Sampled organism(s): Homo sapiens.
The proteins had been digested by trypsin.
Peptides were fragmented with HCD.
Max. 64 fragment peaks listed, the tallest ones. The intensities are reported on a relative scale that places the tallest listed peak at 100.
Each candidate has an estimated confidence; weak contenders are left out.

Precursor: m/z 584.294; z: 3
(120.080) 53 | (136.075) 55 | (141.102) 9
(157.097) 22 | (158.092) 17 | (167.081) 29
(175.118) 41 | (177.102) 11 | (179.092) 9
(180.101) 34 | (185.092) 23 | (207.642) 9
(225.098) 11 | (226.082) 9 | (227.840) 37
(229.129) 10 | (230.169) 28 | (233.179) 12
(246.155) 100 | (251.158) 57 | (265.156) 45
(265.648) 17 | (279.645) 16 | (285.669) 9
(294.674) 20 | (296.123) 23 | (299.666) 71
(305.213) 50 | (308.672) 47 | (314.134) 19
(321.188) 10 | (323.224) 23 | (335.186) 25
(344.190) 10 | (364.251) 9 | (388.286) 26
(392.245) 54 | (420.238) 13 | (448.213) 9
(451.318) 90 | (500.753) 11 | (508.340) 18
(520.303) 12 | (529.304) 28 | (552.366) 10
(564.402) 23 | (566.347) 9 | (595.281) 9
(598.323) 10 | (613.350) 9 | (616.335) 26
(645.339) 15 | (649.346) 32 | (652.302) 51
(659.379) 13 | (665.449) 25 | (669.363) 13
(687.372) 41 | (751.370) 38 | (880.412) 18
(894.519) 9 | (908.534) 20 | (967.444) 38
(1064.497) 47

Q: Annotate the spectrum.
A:
175.118: y1
246.155: y2
448.213: y4
595.281: y5
652.302: y6
751.370: y7
880.412: y8
967.444: y9
1064.497: y10
392.245: b1
529.304: b2
265.156: b2++
616.335: b3
308.672: b3++
687.372: b4
344.190: b4++
500.753: b7++
158.092: y1-NH3
229.129: y2-NH3
598.323: b3-H2O
299.666: b3-H2O++
669.363: b4-H2O
335.186: b4-H2O++
364.251: a1
659.379: a4
157.097: int(VG)
167.081: int(PS-H2O)
185.092: int(PS)
225.098: int(HS)
296.123: int(PSE-H2O)
314.134: int(PSE)
120.080: Imm-F
305.213: tag ion

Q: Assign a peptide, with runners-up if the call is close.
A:
  [TMTpro]-SHSAPSEVGFSDAR, probability 0.99